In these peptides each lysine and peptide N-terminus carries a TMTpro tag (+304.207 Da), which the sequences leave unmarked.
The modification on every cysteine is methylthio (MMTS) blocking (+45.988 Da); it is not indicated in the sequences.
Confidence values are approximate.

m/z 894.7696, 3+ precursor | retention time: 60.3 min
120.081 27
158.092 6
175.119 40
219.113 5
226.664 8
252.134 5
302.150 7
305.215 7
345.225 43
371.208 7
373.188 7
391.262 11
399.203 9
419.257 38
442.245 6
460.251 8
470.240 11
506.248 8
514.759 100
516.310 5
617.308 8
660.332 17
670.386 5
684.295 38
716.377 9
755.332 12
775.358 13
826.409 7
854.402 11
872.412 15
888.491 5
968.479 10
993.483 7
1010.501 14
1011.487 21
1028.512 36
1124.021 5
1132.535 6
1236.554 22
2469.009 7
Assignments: y1 +R 175.12, y3 +AV 345.23, y4 +D 460.25, y6 +AE 660.33, y7 +D 775.36, y9 +PR 1028.51, y9^2+ 514.76, y20^2+ 1132.54, b1 +N 419.26, b2 +P 516.31, b4 +PG 670.39, b6 +FA 888.49, y1-NH3 158.09, y4-H2O 442.25, y9-H2O 1010.50, y9-NH3 1011.49, y9-NH3^2+ 506.25, y20-NH3^2+ 1124.02, a1 391.26, int(FA) 219.11, int(PPG) 252.13, int(PGF) 302.15, int(PGFA) 373.19, int(PPGF) 399.20, int(PPGFA) 470.24, int(PPGFAF) 617.31, int(PRDAED) 684.30, immonium F 120.08, intact tag 305.22
Suggested sequence: NPPGFAFVEFEDPRDAEDAVR (99%)
Mods: only the fixed ones; Molecular formula: C114[13C]7H177N29[15N]2O38; Monoisotopic mass: 2681.3046 Da; Share of listed intensity explained: 82%; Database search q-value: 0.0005; Taxon: Homo sapiens; Order taken from the database: P3-G4, F5-A6, F7-D12, P13-R14, A16-E17, A19-V20

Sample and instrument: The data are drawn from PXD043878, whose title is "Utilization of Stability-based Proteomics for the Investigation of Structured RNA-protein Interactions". Sample source (organism): Homo sapiens. Recorded for this sample: strain: LNCaP; material: nuclear lysate. Enzymatic digestion was performed using trypsin. These are HCD spectra acquired on Orbitrap Exploris 480.